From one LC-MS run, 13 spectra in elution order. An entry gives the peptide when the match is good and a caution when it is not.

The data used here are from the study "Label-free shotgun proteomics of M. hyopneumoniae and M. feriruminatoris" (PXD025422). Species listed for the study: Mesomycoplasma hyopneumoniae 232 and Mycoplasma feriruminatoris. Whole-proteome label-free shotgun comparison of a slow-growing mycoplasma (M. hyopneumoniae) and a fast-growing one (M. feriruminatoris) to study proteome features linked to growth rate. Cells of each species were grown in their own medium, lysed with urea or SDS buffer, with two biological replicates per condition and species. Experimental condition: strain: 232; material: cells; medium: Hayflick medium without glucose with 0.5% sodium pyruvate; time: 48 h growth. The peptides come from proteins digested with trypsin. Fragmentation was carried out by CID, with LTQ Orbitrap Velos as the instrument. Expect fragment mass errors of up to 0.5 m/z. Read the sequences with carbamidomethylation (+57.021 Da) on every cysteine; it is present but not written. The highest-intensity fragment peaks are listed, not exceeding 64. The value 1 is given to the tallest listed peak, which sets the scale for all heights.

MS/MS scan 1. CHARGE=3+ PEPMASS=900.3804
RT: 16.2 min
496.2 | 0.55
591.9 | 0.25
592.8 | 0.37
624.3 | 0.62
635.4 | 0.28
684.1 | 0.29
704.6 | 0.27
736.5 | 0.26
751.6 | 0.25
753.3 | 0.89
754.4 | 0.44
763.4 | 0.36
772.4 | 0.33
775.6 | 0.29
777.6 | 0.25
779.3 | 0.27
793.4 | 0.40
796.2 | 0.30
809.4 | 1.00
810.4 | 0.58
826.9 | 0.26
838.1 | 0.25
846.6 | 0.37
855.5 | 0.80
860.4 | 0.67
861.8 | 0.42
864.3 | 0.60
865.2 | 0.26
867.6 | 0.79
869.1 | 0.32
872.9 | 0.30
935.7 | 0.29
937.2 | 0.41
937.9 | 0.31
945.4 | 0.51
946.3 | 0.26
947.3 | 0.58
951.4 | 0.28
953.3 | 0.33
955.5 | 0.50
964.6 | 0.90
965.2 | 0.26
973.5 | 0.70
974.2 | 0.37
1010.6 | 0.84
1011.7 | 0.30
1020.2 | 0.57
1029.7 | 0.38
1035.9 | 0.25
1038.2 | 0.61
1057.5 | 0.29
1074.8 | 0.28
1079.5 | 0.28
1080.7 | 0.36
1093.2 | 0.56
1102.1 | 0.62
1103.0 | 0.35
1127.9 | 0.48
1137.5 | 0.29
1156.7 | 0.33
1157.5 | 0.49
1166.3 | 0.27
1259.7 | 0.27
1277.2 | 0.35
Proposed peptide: no peptide assigned
Observed mass: 2698.119 Da

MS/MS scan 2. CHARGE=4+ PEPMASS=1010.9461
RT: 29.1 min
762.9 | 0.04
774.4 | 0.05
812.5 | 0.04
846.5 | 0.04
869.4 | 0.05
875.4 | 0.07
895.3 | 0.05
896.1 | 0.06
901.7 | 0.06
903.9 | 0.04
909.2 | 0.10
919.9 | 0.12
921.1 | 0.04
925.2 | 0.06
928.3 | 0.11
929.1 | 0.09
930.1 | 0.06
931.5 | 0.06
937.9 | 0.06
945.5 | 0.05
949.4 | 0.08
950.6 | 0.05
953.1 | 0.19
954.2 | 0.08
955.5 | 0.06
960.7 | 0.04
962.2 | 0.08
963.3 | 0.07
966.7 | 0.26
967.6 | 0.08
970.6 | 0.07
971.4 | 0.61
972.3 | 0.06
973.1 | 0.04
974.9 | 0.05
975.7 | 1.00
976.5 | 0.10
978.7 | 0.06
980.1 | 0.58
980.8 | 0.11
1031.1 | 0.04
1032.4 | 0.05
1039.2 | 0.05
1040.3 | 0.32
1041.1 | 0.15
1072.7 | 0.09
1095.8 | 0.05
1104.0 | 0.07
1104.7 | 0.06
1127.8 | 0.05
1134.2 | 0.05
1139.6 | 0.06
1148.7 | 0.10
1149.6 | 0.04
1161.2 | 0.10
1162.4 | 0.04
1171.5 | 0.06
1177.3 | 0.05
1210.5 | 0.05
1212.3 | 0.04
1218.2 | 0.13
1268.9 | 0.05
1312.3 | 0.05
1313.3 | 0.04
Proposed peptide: unknown
Observed mass: 4039.755 Da

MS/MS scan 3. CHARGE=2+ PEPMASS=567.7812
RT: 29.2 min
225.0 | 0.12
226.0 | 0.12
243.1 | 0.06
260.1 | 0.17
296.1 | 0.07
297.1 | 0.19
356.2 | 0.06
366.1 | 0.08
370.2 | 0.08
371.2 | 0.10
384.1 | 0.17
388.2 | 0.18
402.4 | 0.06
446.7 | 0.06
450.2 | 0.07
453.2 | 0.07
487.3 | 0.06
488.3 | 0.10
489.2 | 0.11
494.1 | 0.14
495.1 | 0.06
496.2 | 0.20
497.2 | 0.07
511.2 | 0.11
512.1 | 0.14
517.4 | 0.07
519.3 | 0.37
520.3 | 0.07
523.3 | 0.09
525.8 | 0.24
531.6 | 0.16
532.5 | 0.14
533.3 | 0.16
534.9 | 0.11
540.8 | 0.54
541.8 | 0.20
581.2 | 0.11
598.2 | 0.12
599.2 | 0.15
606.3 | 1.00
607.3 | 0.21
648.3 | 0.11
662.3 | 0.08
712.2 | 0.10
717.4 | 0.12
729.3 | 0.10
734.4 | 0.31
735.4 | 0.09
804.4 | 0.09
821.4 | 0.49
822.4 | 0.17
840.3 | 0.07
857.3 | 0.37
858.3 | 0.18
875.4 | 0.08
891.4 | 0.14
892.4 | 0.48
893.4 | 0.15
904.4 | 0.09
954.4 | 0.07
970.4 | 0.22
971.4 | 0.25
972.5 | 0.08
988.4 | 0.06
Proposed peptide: QNASQSMQIK
Estimated confidence: very high
Next best: none found
PTMs: none; Formula: C45H79N15O17S; Explained intensity: 62%; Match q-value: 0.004; Protein's organism: Mesomycoplasma hyopneumoniae; Observed mass: 1133.548 Da
Interpreted peaks: 606.3 y5, 821.4 y7, 892.4 y8, 519.3 y4, 857.3 b8-H2O, 734.4 y6, 971.4 b9-NH3, 970.4 b9-H2O, 607.3 y5 isotope, 297.1 b3-NH3, 388.2 y3, 384.1 b4-NH3, 260.1 y2, 822.4 y7 isotope, 599.2 b6-NH3, 893.4 y8 isotope, 512.1 b5-NH3, 717.4 y6-NH3, 598.2 b6-H2O, 225.0 b2-H2O, 511.2 b5-H2O, 729.3 b7-H2O, 371.2 y3-NH3, 735.4 y6 isotope, 804.4 y7-NH3, 875.4 b8 or y8-NH3, 972.5 b9-NH3 isotope, 370.2 y3-H2O, 520.3 y4 isotope, 296.1 b3-H2O, 446.7 y8++, 243.1 b2

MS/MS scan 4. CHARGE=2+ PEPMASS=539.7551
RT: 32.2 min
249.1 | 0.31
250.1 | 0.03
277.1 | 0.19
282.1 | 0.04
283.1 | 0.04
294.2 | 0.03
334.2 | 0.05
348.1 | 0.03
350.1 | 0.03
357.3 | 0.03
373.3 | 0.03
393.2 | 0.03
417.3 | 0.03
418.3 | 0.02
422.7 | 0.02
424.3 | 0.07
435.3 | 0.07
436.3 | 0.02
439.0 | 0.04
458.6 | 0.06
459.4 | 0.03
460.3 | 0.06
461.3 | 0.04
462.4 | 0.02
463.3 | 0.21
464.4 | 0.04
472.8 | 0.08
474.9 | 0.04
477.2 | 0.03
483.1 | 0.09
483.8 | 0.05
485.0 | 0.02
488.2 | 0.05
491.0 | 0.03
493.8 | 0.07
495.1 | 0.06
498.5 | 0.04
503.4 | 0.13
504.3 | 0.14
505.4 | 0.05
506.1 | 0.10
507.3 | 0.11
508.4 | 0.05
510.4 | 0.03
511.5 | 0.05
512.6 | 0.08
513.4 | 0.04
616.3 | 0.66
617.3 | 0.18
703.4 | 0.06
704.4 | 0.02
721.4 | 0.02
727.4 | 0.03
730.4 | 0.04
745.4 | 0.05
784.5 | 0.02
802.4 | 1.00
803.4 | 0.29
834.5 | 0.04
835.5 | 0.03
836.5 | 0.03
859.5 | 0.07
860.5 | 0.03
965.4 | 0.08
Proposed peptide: LYGEPEENK
Estimated confidence: moderate
Next best: none found
Observed mass: 1077.496 Da
Interpreted peaks: 802.4 y7, 616.3 y5, 249.1 a2, 803.4 y7 isotope, 463.3 b4, 277.1 b2, 617.3 y5 isotope, 483.1 y8++, 965.4 y8, 435.3 a4, 334.2 b3, 745.4 y6, 464.4 b4 isotope, 727.4 y6-H2O

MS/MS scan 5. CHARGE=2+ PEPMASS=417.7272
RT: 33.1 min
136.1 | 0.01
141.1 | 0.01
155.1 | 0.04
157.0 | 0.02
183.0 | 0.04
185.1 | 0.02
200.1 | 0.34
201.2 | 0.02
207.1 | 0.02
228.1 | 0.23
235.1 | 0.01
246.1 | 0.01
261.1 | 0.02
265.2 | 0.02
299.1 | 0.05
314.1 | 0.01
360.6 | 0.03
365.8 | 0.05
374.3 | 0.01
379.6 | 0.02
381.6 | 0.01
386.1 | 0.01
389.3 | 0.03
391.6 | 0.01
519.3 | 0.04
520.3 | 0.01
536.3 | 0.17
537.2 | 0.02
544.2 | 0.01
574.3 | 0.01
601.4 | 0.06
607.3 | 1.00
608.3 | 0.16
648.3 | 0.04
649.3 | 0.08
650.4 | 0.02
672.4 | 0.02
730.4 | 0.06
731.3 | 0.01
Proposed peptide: NIAFQNK
Estimated confidence: high
Next best: none found
PTMs: none; Formula: C37H59N11O11; Explained intensity: 76%; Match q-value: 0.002; Protein's organism: Mesomycoplasma hyopneumoniae; Observed mass: 833.440 Da
Interpreted peaks: 607.3 y5, 200.1 a2, 228.1 b2, 536.3 y4, 608.3 y5 isotope, 299.1 b3, 519.3 y4-NH3, 360.6 y6++, 389.3 y3, 537.2 y4 isotope, 520.3 y4-NH3 isotope

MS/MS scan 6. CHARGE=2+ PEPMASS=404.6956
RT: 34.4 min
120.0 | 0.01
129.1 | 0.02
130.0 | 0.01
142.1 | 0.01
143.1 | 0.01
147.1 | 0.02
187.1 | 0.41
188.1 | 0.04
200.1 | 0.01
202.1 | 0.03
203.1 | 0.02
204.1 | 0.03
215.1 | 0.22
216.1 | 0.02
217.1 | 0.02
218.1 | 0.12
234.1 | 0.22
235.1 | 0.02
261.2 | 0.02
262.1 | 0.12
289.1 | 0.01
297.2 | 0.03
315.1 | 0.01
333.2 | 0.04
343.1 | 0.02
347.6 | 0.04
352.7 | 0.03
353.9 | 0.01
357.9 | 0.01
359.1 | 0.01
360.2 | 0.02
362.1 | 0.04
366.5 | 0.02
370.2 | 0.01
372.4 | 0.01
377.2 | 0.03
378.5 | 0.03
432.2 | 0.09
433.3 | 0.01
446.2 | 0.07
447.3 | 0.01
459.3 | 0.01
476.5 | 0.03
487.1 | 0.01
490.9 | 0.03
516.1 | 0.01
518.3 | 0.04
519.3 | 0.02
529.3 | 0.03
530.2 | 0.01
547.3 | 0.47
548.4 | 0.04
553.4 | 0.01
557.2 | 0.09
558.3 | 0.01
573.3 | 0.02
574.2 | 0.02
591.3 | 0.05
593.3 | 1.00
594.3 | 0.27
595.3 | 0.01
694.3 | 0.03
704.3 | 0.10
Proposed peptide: NFDVDAK
Estimated confidence: very high
Next best: none found
PTMs: none; Formula: C35H53N9O13; Explained intensity: 31%; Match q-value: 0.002; Protein's organism: Mesomycoplasma hyopneumoniae; Observed mass: 807.377 Da
Interpreted peaks: 547.3 y5, 234.1 a2, 218.1 y2, 262.1 b2, 432.2 y4, 591.3 b5, 333.2 y3, 347.6 y6++, 548.4 y5 isotope, 694.3 y6, 377.2 b3, 529.3 y5-H2O, 360.2 b3-NH3, 574.2 b5-NH3, 433.3 y4 isotope

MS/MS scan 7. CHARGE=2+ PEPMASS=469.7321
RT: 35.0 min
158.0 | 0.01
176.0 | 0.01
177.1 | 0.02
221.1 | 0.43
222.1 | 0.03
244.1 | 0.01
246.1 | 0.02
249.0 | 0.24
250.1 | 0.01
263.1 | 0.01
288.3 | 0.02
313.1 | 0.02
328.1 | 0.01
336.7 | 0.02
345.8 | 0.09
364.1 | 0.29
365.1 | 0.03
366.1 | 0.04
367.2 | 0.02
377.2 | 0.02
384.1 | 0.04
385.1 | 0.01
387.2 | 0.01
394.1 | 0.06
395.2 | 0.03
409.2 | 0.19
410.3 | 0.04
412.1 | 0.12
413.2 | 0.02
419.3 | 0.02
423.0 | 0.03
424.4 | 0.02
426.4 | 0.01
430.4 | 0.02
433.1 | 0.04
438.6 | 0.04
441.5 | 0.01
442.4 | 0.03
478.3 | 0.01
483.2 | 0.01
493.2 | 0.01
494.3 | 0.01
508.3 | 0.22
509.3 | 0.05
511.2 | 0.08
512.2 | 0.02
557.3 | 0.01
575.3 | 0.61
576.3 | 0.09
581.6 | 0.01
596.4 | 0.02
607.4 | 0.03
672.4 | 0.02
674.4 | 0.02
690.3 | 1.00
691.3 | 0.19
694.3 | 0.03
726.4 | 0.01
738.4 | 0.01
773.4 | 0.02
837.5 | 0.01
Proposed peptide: TFDPTTTR
Estimated confidence: high
Next best: none found
PTMs: none; Formula: C40H63N11O15; Explained intensity: 66%; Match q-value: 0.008; Protein's organism: Mesomycoplasma hyopneumoniae; Observed mass: 937.450 Da
Interpreted peaks: 690.3 y6, 575.3 y5, 221.1 a2, 364.1 b3, 249.0 b2, 691.3 y6 isotope, 576.3 y5 isotope, 345.8 y6++, 365.1 b3 isotope, 672.4 y6-H2O, 419.3 y7++

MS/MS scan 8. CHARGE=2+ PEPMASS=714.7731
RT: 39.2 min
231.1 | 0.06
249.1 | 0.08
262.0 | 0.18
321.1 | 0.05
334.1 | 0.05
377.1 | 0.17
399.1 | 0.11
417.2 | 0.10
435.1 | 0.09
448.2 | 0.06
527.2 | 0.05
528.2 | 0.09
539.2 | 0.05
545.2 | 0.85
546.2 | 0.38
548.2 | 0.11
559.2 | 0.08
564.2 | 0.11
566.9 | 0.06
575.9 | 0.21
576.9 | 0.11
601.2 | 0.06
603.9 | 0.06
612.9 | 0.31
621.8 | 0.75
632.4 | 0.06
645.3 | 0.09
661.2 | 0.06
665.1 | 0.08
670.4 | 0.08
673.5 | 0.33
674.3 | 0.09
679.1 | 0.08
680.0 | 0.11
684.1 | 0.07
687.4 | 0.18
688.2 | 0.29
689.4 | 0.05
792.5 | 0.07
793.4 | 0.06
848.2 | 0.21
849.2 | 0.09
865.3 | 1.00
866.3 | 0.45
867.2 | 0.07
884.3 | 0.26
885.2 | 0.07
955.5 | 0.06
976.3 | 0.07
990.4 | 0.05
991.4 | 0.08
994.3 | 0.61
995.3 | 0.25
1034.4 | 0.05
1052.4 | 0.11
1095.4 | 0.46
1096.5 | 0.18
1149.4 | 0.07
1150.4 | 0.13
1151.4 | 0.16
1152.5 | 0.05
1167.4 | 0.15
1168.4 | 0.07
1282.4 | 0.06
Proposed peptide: no confident match
Observed mass: 1427.532 Da

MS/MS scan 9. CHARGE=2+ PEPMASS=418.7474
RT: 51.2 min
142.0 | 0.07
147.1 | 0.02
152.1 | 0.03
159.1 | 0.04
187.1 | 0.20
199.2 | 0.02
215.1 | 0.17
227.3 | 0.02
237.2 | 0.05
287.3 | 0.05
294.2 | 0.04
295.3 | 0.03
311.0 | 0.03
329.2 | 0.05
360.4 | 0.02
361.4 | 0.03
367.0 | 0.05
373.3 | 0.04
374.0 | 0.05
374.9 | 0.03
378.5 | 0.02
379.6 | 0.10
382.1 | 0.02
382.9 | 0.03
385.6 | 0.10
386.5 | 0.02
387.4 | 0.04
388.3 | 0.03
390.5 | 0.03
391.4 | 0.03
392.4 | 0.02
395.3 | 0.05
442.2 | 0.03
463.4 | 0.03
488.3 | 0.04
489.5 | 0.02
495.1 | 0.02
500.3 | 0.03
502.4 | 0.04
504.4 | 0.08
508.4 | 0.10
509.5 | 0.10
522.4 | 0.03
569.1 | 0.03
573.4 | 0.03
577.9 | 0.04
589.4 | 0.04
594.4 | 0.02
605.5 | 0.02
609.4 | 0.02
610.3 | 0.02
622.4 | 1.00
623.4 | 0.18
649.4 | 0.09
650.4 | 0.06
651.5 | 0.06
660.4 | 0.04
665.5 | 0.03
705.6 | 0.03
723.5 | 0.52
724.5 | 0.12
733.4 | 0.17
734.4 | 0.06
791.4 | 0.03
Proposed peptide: ITNLTFK
Estimated confidence: high
Next best: none found
PTMs: none; Formula: C39H65N9O11; Explained intensity: 53%; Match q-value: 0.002; Protein's organism: Mesomycoplasma hyopneumoniae; Observed mass: 835.480 Da
Interpreted peaks: 622.4 y5, 723.5 y6, 187.1 a2, 623.4 y5 isotope, 215.1 b2, 724.5 y6 isotope, 508.4 y4, 395.3 y3, 329.2 b3, 294.2 y2, 442.2 b4, 147.1 y1

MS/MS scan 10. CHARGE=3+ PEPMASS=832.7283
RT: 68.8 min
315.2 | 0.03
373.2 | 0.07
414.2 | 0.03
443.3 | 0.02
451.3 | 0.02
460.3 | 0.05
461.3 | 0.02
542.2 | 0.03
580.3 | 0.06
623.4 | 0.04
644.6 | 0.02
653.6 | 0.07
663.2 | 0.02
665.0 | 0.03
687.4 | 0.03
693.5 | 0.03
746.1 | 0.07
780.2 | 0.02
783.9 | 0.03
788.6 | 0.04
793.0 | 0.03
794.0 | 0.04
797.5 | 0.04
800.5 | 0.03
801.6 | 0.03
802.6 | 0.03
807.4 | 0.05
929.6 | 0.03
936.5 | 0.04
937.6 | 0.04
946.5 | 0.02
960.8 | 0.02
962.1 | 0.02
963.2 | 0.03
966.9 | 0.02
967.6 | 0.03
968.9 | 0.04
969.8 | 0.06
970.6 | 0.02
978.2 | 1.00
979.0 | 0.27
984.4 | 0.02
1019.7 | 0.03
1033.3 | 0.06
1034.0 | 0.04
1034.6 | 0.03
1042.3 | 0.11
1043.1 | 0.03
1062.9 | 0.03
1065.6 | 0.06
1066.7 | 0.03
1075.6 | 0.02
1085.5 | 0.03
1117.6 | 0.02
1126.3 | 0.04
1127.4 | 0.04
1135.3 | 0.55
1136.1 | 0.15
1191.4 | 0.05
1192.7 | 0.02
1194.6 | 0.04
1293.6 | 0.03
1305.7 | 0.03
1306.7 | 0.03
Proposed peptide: unknown
Observed mass: 2495.163 Da

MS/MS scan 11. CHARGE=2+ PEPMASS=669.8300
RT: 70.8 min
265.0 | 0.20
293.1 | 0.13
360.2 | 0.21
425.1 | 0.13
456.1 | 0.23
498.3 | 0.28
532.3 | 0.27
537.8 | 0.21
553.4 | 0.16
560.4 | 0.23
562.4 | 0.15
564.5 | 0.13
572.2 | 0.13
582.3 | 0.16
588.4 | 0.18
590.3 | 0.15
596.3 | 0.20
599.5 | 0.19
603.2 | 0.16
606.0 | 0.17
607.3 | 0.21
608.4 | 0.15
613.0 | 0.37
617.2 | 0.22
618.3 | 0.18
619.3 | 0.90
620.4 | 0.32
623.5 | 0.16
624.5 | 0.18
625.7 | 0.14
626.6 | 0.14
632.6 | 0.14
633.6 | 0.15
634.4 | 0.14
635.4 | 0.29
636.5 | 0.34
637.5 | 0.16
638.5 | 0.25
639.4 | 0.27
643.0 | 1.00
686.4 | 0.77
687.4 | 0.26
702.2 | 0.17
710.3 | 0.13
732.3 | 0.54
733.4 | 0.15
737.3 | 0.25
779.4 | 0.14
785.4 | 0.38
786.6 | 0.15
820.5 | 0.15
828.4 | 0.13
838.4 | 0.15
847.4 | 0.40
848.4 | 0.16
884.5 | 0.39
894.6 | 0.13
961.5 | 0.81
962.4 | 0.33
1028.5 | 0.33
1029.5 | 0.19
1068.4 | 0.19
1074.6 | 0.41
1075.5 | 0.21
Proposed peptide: YTINDLSEIDR
Estimated confidence: very high
Next best: none found
PTMs: none; Formula: C57H91N15O22; Explained intensity: 34%; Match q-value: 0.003; Protein's organism: Mesomycoplasma hyopneumoniae; Observed mass: 1337.645 Da
Interpreted peaks: 619.3 y5, 961.5 y8, 732.3 y6, 1074.6 y9, 847.4 y7, 962.4 y8 isotope, 620.4 y5 isotope, 532.3 y4, 537.8 y9++, 360.2 b3-H2O, 1075.5 y9 isotope, 607.3 b5, 588.4 y10++, 848.4 y7 isotope, 590.3 b5-NH3, 733.4 y6 isotope, 779.4 a7

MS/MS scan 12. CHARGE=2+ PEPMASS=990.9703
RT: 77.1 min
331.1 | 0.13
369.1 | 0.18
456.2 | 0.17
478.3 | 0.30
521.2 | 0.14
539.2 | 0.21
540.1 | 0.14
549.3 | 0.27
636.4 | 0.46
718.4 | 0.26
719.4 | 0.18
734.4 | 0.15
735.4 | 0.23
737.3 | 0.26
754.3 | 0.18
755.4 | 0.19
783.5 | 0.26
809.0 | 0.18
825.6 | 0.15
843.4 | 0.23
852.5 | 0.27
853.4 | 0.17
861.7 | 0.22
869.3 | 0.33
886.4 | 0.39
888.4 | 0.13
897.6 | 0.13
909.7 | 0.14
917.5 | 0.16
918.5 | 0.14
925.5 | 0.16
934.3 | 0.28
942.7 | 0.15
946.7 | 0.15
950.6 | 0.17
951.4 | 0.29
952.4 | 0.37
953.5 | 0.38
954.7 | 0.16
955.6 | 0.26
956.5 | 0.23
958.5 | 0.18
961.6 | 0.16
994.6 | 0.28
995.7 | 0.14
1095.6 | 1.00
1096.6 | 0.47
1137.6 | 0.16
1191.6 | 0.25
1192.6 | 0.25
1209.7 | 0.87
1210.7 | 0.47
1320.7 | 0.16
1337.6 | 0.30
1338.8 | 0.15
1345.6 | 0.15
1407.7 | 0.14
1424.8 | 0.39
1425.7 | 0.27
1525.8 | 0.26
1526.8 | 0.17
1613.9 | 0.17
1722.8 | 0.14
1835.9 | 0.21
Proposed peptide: unidentified
Observed mass: 1979.926 Da

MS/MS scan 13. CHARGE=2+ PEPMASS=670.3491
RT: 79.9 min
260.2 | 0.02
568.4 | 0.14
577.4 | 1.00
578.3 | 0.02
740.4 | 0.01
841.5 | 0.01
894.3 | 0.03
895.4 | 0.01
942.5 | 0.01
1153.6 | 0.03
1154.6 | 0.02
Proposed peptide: SVPNTTFFADIK
Estimated confidence: very high
Next best: none found
PTMs: none; Formula: C62H94N14O19; Explained intensity: 97%; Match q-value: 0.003; Protein's organism: Mesomycoplasma hyopneumoniae; Observed mass: 1338.684 Da
Interpreted peaks: 577.4 y10++, 568.4 y10-H2O++, 1153.6 y10, 894.3 b8, 1154.6 y10 isotope, 260.2 y2, 942.5 y8, 740.4 y6, 895.4 b8 isotope